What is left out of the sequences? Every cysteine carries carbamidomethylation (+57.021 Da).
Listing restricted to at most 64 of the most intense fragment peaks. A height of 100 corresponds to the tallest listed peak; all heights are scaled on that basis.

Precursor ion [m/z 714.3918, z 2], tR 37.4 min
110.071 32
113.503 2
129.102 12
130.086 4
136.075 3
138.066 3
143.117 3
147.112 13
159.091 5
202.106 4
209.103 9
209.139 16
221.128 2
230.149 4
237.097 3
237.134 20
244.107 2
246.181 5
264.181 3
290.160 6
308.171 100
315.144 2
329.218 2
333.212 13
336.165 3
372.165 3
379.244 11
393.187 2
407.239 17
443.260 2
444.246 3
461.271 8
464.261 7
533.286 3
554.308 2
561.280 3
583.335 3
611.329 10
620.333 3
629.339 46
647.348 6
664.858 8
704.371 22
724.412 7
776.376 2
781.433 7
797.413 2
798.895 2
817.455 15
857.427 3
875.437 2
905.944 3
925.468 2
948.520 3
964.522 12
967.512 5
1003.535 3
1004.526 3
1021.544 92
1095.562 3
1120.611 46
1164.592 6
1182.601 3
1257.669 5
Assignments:
imm(H)	110.07
y1-H2O+	129.10
y1-NH3+	130.09
a2+	143.12
y1+	147.11
imm(W)	159.09
internal-AH	209.10
internal-HV-CO	209.14
internal-HV	237.13
internal-GW	244.11
y2+	246.18
b3-H2O+	290.16
b3+	308.17
internal-WQ	315.14
y3+	333.21
internal-GWQ	372.17
a4+	379.24
b4+	407.24
y4-H2O+	443.26
y4-NH3+	444.25
y4+	461.27
b5+	464.26
a6+	583.34
b6+	611.33
y11-H2O++	620.33
y11++	629.34
y5+	647.35
y12++	664.86
y6+	704.37
b7+	724.41
b8+	781.43
y7+	817.46
y8+	964.52
b9+	967.51
y9-H2O+	1003.54
y9-NH3+	1004.53
y9+	1021.54
b10+	1095.56
y10+	1120.61
b11-H2O+	1164.59
b11+	1182.60
y11+	1257.67
Rank 1: VAHVGFLGWQSVK
Certainty: 0.99
Mods: none
Theoretical neutral mass: 1426.7721 Da
Mass error: -2.2 ppm
Share of listed intensity explained: 91%
Neutral mass: 1426.769 Da
Cleavage: one end was not made by the enzyme

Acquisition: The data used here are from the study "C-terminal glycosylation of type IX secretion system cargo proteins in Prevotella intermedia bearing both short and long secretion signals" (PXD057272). The sample material stems from Prevotella intermedia ATCC 25611 = DSM 20706. The sample: strain: ATCC 25611; medium: brain-heart infusion and tryptic soy broth with hemin, vitamin K and cysteine; time: 24 h growth. The protein sample was treated with trypsin for digestion. Mass spectrometer Orbitrap Fusion Lumos, fragmentation HCD.